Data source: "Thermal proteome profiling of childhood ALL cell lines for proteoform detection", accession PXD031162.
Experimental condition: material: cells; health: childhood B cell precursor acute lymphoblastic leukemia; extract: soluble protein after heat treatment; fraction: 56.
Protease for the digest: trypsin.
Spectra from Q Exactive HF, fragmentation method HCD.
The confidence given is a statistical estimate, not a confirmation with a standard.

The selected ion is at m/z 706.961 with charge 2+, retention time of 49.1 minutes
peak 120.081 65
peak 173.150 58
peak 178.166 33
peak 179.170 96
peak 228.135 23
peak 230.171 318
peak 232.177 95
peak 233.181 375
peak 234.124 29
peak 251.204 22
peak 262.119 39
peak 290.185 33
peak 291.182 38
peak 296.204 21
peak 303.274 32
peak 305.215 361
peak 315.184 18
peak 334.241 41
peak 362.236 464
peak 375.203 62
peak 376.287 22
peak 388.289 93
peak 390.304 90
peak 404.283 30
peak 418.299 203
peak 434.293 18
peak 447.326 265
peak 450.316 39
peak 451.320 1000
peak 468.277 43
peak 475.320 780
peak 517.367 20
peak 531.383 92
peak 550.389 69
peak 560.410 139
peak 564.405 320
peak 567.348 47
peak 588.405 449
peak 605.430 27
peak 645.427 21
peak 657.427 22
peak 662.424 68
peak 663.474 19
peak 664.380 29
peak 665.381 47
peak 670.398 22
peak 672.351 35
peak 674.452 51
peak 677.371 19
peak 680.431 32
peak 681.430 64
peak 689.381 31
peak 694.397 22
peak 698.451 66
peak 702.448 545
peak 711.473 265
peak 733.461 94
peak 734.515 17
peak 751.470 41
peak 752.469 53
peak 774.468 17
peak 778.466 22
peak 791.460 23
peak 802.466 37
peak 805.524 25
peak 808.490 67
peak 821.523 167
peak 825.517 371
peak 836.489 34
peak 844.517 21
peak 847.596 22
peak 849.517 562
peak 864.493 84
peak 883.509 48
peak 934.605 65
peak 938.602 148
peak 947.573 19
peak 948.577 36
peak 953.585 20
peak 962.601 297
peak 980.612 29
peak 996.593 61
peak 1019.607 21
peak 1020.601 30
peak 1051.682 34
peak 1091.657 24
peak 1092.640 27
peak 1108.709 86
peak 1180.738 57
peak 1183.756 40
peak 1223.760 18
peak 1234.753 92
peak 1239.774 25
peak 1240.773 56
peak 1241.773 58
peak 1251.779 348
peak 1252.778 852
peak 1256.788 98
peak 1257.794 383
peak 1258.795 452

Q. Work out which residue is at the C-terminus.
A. Lysine [K].

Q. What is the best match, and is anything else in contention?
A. (+304.21)-GLINFIK(+304.21) (99%)

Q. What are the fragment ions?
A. 451.320 is y1 +K(+304.21); 564.405 is y2 +I; 711.473 is y3 +F; 825.517 is y4 +N; 938.602 is y5 +I; 1051.682 is y6 +L; 362.236 is b1 +(+304.21)-G; 475.320 is b2 +L; 588.405 is b3 +I; 702.448 is b4 +N; 849.517 is b5 +F; 962.601 is b6 +I; 434.293 is y1-NH3; 808.490 is y4-NH3; 334.241 is a1; 447.326 is a2; 560.410 is a3; 674.452 is a4; 821.523 is a5; 934.605 is a6; 698.451 is p-NH3++; 228.135 is int IN; 234.124 is int NF-CO; 262.119 is int NF; 375.203 is int INF; 120.081 is F immonium; 305.215 is cleaved tag